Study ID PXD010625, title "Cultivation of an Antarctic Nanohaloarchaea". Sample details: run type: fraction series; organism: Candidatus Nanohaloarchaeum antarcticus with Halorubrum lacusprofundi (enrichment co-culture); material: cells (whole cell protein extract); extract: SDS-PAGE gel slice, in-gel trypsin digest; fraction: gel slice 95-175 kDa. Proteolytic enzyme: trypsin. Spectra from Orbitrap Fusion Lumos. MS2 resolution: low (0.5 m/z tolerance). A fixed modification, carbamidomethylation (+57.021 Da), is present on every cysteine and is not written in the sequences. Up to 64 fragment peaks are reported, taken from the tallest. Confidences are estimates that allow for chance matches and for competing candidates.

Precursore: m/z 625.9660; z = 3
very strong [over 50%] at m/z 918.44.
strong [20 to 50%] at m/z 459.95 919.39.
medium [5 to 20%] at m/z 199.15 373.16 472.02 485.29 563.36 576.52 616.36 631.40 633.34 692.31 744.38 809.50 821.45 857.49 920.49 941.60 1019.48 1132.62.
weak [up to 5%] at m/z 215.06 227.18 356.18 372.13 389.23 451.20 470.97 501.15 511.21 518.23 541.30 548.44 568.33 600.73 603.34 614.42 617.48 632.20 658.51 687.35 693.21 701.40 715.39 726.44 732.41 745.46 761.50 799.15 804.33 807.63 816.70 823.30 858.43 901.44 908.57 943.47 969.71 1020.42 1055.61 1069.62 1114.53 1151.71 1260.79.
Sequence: LIEEMQLTPEEMQER
ID confidence: 99%
Chemical formula: C78H130N20O29S2
Backbone bonds with an ion: 10 of 14
Neutral mass: 1874.876 Da
Residues whose order the peaks leave open: M12-R15
Ion assignments:
ion	m/z
y4+	563.36
y5+	692.31
y6+	821.45
y7+	918.44
y7++	459.95
y8+	1019.48
y9+	1132.62
b2+	227.18
b3+	356.18
b4+	485.29
b5+	616.36
b6+	744.38
b7+	857.49
b9+	1055.61
y6-NH3+	804.33
y7-NH3+	901.44
y9-H2O+	1114.53
b6-H2O+	726.44
b8-NH3+	941.60
a2+	199.15
b5+ isotope	617.48
y5+ isotope	693.21
b6+ isotope	745.46
b7+ isotope	858.43
y7+ isotope	919.39
y8+ isotope	1020.42